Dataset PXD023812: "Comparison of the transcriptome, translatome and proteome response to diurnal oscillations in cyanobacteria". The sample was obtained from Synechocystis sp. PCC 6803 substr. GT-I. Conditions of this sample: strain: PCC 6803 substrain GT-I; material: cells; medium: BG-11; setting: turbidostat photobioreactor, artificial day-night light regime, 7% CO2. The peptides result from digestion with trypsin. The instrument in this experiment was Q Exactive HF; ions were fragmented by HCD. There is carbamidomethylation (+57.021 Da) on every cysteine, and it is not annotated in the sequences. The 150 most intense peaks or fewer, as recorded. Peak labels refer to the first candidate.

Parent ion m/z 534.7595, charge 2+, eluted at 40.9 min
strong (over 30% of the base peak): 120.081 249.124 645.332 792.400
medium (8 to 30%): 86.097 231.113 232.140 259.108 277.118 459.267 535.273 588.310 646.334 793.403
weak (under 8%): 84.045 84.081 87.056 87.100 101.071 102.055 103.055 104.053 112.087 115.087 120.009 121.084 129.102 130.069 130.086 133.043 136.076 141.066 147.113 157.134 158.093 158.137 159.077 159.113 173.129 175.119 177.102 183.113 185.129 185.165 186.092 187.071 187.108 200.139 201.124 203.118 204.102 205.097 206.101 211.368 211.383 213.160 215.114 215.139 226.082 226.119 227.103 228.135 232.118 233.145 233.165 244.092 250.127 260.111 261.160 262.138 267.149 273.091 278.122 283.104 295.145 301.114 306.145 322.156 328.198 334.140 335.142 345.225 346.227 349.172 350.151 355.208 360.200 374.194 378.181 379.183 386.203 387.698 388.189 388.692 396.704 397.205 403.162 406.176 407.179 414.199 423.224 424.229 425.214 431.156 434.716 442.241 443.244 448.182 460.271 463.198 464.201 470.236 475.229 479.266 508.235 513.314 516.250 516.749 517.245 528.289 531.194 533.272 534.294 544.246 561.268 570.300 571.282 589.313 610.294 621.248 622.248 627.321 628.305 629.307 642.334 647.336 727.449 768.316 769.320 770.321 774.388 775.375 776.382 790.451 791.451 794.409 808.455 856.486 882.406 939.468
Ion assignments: 84.045 [E-H2O immonium]; 86.097 [L/I immonium]; 87.056 [N immonium]; 87.100 [L/I immonium isotope]; 102.055 [a1]; 112.087 [R-NH3 immonium]; 120.081 [F immonium]; 121.084 [F immonium isotope]; 158.093 [y1-NH3]; 159.077 [internal GE-CO]; 175.119 [y1]; 177.102 [internal FG-CO]; 187.071 [internal GE]; 200.139 [internal NL-CO]; 205.097 [internal FG]; 206.101 [internal FG isotope]; 215.114 [y2-NH3]; 226.082 [internal EN-H2O]; 228.135 [internal NL]; 232.140 [y2]; 233.145 [y2 isotope]; 244.092 [internal EN]; 249.124 [a2]; 250.127 [a2 isotope]; 259.108 [b2-H2O]; 260.111 [b2-H2O isotope]; 267.149 [internal FF-CO]; 277.118 [b2]; 278.122 [b2 isotope]; 283.104 [internal GEN-H2O]; 295.145 [internal FF]; 301.114 [internal GEN]; 328.198 [y3-NH3]; 334.140 [internal FGE]; 335.142 [internal FGE isotope]; 345.225 [y3]; 346.227 [y3 isotope]; 387.698 [y7-H2O++]; 388.189 [y7-NH3++]; 388.692 [y7-NH3++ isotope]; 396.704 [y7++]; 397.205 [y7++ isotope]; 406.176 [b3-H2O]; 407.179 [b3-H2O isotope]; 414.199 [internal GENL]; 442.241 [y4-NH3]; 443.244 [y4-NH3 isotope]; 448.182 [internal FGEN]; 459.267 [y4]; 460.271 [y4 isotope]; 463.198 [b4-H2O]; 464.201 [b4-H2O isotope]; 470.236 [y8++]; 570.300 [y5-H2O]; 571.282 [y5-NH3]; 588.310 [y5]; 589.313 [y5 isotope]; 627.321 [y6-H2O]; 628.305 [y6-NH3]; 629.307 [y6-NH3 isotope]; 645.332 [y6]; 646.334 [y6 isotope]; 647.336 [y6 2nd isotope]; 774.388 [y7-H2O]; 775.375 [y7-NH3]; 776.382 [y7-NH3 isotope]; 792.400 [y7]; 793.403 [y7 isotope]; 794.409 [y7 2nd isotope]; 939.468 [y8]
Match: EFFGENLGR 99%
Molecular formula: C48H69N13O15 | Mass error: +0.8 ppm | Matched intensity: 84% | Backbone bonds with an ion: 8 of 8 | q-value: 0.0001 | Protein match: Slr1610 protein (slr1610, P72888) | Residues: 172-180 | Protein's organism: Synechocystis sp. | Precursor neutral mass: 1067.504 Da